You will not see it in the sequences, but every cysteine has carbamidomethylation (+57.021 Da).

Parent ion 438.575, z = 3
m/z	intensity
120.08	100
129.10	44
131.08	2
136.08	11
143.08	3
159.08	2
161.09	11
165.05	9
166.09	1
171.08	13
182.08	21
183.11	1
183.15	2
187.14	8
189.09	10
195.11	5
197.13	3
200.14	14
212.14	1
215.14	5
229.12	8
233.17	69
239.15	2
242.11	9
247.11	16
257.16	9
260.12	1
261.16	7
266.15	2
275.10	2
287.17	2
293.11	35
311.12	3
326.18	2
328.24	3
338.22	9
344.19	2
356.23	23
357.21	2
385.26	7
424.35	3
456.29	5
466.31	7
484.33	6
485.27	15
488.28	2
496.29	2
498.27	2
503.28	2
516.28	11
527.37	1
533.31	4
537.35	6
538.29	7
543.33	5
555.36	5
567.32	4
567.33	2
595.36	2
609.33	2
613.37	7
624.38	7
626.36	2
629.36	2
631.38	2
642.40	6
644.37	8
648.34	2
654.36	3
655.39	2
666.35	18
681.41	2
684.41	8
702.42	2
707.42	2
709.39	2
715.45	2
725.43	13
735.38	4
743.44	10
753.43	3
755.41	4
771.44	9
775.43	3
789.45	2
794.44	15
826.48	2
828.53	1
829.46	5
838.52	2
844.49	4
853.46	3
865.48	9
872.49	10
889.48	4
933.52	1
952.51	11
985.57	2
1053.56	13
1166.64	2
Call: FITSAKGAKVEY, 0.99
Modified residues: none; Calculated monoisotopic mass: 1312.7027 Da; Backbone bonds with an ion: 10 of 11; Protein's organism: Caenorhabditis elegans; Observed mass: 1312.703 Da; Residues the ladder does not order: K9-V10
Peak identities: 120.08 [immonium F], 131.08 [internal SA-CO], 136.08 [immonium Y], 159.08 [internal SA], 161.09 [internal TS-CO], 171.08 [internal TS-H2O], 182.08 [y1], 187.14 [internal IT-CO], 189.09 [internal TS], 197.13 [internal IT-H2O], 200.14 [internal AK], 215.14 [internal IT], 229.12 [internal VE], 233.17 [a2], 242.11 [internal TSA-H2O], 257.16 [internal AKG], 260.12 [internal TSA], 261.16 [b2], 287.17 [internal SAK], 293.11 [y2-H2O], 311.12 [y2], 344.19 [b3-H2O], 356.23 [internal GAKV], 357.21 [internal KVE], 385.26 [internal KGAK], 538.29 [y4], 609.33 [y5], 648.34 [y6-H2O], 666.35 [y6], 794.44 [y7], 865.48 [y8], 952.51 [y9], 1053.56 [y10], 1166.64 [y11]

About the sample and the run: Taxonomy: Caenorhabditis elegans. Conditions of this sample: strain: syp-4::ha(ie29); gfp::cosa-1(meIs8); genotype: HA-tagged SYP-4, GFP-tagged COSA-1; material: meiotic nuclei from germline; time: young adult (48 hours after L1); medium: peptone-enriched nematode growth medium with E. coli OP50; treatment: bait: anti-HA antibody (SYP-4::HA); extract: anti-HA immunoprecipitation, in-gel digestion. enzyme=chymotrypsin.